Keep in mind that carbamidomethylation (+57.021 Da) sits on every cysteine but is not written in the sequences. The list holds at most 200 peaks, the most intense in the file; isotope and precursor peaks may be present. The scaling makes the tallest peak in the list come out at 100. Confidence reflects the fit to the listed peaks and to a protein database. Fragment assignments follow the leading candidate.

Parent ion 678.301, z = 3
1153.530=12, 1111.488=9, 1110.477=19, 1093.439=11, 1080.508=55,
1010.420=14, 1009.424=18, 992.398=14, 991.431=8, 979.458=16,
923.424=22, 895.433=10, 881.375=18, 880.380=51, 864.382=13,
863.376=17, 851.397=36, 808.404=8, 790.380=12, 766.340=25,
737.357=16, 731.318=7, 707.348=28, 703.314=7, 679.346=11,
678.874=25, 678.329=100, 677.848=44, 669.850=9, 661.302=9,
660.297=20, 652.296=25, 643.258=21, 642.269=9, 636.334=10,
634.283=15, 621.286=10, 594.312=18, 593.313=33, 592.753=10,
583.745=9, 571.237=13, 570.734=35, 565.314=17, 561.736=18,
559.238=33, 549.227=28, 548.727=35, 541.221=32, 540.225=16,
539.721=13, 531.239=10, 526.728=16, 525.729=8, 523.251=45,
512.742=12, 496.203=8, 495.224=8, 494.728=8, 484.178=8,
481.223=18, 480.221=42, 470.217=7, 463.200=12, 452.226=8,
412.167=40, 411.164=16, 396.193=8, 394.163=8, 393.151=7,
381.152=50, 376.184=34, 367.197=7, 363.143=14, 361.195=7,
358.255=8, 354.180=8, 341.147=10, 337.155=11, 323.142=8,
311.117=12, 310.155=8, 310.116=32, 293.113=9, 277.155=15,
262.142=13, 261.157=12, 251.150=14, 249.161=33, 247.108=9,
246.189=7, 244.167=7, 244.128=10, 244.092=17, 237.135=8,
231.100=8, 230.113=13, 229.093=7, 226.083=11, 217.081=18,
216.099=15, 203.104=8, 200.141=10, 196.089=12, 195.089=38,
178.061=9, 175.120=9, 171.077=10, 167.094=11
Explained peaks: y2 +DK 262.142; y3 +N 376.184; y4 +F 523.251; y5 +E 652.296; y6 +N 766.340; y7 +N 880.380; y8 +E 1009.424; y9 +T 1110.477; b2 +NE 244.092; b3 +H 381.152; b4 +V 480.221; b5 +L 593.313; b6 +N 707.348; b6++ 354.180; b7 +T 808.404; b8 +D 923.424; b9++ +T 512.742; b10 +E 1153.530; b11++ +N 634.283; y2-H2O 244.128; y8-H2O 991.431; y8-NH3 992.398; y8-H2O++ 496.203; y9-NH3 1093.439; b2-H2O 226.083; b3-H2O 363.143; b4-NH3 463.200; b7-H2O 790.380; b7-NH3++ 396.193; a2 216.099; a4 452.226; a5 565.314; a8 895.433; b4 13C 481.223; b5 13C 594.312; y8 13C 1010.420; y9 13C 1111.488
Sequences that fit:
* NEHVLNTDTENNEFNDK	99%
Chemical formula: C83H125N25O35
Monoisotopic mass: 2031.8770 Da
Measured neutral mass: 2031.881 Da
Order taken from the database: N1-E2, D16-K17

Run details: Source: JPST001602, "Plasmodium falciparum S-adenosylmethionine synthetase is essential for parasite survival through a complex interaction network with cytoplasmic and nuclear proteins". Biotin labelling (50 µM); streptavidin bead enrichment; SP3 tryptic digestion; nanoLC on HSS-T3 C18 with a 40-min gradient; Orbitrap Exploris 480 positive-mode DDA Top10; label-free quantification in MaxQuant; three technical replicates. Sample conditions: organism: Plasmodium falciparum; strain: NF54; extract: streptavidin pull-down of biotinylated proteins; method: nanoLC-MS/MS Orbitrap Exploris 480 DDA positive mode. The protease here was trypsin. The method of fragmentation was HCD.